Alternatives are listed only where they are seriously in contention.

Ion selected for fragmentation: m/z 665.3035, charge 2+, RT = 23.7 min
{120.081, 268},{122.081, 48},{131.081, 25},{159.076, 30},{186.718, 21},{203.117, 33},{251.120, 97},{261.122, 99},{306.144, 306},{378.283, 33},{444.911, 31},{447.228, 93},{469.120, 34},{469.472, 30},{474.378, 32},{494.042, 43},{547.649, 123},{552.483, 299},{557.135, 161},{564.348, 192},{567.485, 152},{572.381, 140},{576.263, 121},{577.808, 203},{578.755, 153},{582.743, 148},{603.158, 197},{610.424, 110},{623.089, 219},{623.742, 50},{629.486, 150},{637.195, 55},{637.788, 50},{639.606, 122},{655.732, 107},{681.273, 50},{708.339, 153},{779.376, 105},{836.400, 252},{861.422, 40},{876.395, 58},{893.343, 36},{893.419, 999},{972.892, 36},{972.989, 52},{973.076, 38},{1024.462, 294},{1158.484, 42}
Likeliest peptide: SAFMGGANFSANR (prob. 99%)
Mods: none
Chemical formula: C56H84N18O18S
Monoisotopic mass: 1328.5932 Da
Error: -0.5 ppm
Backbone bonds with an ion: 7 of 12
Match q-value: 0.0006
Source protein: Uncharacterized protein (SS50377_13405, V6LSC4)
Location: 877-889
Precursor neutral mass: 1328.592 Da
Order taken from the database: S1-A2, N8-F9, S10-R13
Identified fragments:
447.228 y4
708.339 y6
779.376 y7
836.400 y8
893.419 y9
1024.462 y10
159.076 b2
306.144 b3
876.395 y9-NH3
131.081 a2
120.081 Imm-F

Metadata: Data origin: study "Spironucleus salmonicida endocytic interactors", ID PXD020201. Sample organism: Spironucleus salmonicida. The sample: extract: native anti-HA co-immunoprecipitation eluate. The digestion used trypsin. The instrument was Orbitrap Fusion Lumos.